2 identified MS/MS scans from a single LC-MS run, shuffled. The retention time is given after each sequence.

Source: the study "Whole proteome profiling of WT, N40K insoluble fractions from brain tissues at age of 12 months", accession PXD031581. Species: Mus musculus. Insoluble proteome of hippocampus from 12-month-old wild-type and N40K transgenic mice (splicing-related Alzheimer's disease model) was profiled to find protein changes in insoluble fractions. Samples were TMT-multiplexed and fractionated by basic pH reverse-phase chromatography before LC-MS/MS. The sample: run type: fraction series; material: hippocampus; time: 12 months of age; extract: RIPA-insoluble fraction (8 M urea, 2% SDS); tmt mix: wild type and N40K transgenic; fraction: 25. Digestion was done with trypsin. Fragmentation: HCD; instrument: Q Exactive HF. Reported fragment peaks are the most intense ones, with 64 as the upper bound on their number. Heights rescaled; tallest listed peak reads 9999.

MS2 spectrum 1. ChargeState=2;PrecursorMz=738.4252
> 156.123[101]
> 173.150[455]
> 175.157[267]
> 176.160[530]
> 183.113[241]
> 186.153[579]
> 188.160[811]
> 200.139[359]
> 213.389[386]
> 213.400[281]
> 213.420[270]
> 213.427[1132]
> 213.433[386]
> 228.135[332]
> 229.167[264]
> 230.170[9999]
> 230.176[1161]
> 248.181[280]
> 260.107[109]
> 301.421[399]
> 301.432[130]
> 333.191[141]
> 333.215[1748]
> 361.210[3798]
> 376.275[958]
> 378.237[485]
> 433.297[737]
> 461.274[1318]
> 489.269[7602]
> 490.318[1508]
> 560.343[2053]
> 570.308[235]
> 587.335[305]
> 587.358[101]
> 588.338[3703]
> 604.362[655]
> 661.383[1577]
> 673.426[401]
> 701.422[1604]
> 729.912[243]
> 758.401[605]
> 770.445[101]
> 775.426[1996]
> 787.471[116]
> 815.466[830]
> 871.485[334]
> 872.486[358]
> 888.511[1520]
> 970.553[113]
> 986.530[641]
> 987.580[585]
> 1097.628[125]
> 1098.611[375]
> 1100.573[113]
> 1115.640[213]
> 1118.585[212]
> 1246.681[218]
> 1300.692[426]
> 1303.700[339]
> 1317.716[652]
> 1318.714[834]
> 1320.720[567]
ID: [TMT6plex]-MQVLNGNGGK[TMT6plex] [99%]
Matched peaks: 200.139 internal-QV-CO, 228.135 internal-QV, 230.170 tag ion, 333.215 a1, 361.210 b1, 376.275 y1, 433.297 y2, 461.274 a2, 489.269 b2, 490.318 y3, 560.343 a3, 587.335 y4-NH3, 588.338 b3, 604.362 y4, 661.383 y5, 673.426 a4, 701.422 b4, 729.912 precursor-NH3^2+, 758.401 y6-NH3, 775.426 y6, 787.471 a5, 815.466 b5, 871.485 y7-NH3, 872.486 b6, 888.511 y7, 970.553 y8-NH3, 986.530 b7, 987.580 y8, 1098.611 y9-NH3, 1100.573 b9, 1115.640 y9
Eluted at 42.1 min

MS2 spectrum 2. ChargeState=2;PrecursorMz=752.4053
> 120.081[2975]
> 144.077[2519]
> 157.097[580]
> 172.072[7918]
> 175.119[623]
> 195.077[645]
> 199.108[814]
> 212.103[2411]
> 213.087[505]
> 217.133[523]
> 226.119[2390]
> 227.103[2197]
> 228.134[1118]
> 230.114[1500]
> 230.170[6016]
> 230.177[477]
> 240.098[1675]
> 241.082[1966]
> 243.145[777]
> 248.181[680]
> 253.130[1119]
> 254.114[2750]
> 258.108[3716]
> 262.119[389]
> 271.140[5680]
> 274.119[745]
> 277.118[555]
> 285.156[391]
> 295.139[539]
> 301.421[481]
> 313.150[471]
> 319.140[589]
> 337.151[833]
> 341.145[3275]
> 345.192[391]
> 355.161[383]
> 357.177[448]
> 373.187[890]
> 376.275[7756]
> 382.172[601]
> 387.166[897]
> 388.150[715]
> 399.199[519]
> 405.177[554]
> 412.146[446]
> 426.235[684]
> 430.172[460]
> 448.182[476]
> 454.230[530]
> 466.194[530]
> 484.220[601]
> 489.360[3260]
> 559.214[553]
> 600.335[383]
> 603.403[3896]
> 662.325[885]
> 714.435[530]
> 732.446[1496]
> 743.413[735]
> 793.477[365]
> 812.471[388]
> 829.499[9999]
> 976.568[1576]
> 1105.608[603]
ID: NGVQEFPENIK[TMT6plex] [99%]
Matched peaks: 120.081 imm. F, 144.077 a2, 157.097 internal-GV, 172.072 b2, 199.108 internal-PE-CO, 227.103 internal-PE, 228.134 internal-VQ, 230.114 internal-QE-CO, 230.170 tag ion, 240.098 internal-QE-H2O, 243.145 a3, 253.130 b3-H2O, 254.114 b3-NH3, 258.108 internal-QE, 271.140 b3, 277.118 internal-EF, 285.156 internal-GVQ, 341.145 internal-PEN, 357.177 internal-VQE, 376.275 y1, 382.172 b4-NH3, 387.166 internal-QEF-H2O, 399.199 b4, 405.177 internal-QEF, 454.230 internal-PENI, 489.360 y2, 603.403 y3, 714.435 y4-H2O, 732.446 y4, 812.471 y5-NH3, 829.499 y5, 976.568 y6, 1105.608 y7
Eluted at 49.5 min